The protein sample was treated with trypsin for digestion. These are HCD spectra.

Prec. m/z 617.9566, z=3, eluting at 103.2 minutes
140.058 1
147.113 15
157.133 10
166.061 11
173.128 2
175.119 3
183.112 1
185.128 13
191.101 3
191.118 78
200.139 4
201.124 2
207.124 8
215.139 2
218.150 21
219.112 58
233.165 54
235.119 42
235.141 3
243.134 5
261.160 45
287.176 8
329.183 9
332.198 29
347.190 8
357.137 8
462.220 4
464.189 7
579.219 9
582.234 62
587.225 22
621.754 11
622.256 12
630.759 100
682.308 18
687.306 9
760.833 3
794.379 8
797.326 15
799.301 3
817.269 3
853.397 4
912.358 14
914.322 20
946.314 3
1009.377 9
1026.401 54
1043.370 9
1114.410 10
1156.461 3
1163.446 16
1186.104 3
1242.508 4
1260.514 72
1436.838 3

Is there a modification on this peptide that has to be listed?
Yes, the peptide is modified: deamidation on N10.

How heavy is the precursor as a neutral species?
1850.848 Da, which is the difference m/z − 1.00728 multiplied by 3.

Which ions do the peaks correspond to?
{"630.759": "y11^2+", "191.118": "a2", "1260.514": "y11", "582.234": "y10^2+", "219.112": "b2", "233.165": "int(IF-CO)", "1026.401": "y9", "261.160": "int(IF)", "235.119": "int(PH)", "332.198": "b3", "218.150": "y2", "682.308": "y6", "1163.446": "y10", "147.113": "y1", "797.326": "y7", "912.358": "y8", "185.128": "int(AI)", "622.256": "y11-H2O^2+ isotope", "621.754": "y11-H2O^2+", "157.133": "int(AI-CO)", "329.183": "y3-H2O", "579.219": "int(PHNDN(deam))", "1009.377": "y9-NH3", "687.306": "y12^2+", "207.124": "int(PH-CO)", "347.190": "y3", "464.189": "int(PHND)", "200.139": "y2-H2O", "1242.508": "y11-H2O", "462.220": "y4", "760.833": "y13^2+", "201.124": "y2-NH3"}

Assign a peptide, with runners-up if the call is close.
FAIFIPHNDN(deam)GYDEAK (secure, 99%)